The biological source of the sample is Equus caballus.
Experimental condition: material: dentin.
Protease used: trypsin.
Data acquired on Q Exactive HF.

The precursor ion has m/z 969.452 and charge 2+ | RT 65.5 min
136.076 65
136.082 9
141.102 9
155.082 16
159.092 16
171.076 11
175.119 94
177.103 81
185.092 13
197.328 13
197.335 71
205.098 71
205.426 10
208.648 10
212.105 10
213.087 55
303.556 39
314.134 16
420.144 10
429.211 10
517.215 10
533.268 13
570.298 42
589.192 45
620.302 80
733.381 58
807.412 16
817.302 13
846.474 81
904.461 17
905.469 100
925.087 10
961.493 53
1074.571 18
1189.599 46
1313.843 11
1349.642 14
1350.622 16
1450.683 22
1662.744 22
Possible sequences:
1. GFAPDTC(+57.02)DLDLLSSGVDR - high, 99%
Modifications: carbamidomethylation on C7 | Calculated mass: 1936.8837 Da | Protein match: Complement C3 (C3, A0A9L0RG95) | Location: 1483-1500 | Species: Equus caballus | Neutral mass: 1936.889 Da | Specificity: one end was not made by the enzyme | Residues whose order the peaks leave open: G1-F2, P4-D5, S14-D17
Fragment ions:
175.119: y1
533.268: y5
620.302: y6
733.381: y7
846.474: y8
961.493: y9
1074.571: y10
1189.599: y11
1349.642: y12
1450.683: y13
1662.744: y15
205.098: b2
429.211: y4-17
177.103: a2
185.092: internal-PD-28
213.087: internal-PD
314.134: internal-PDT
589.192: internal-PDTC(+57.02)D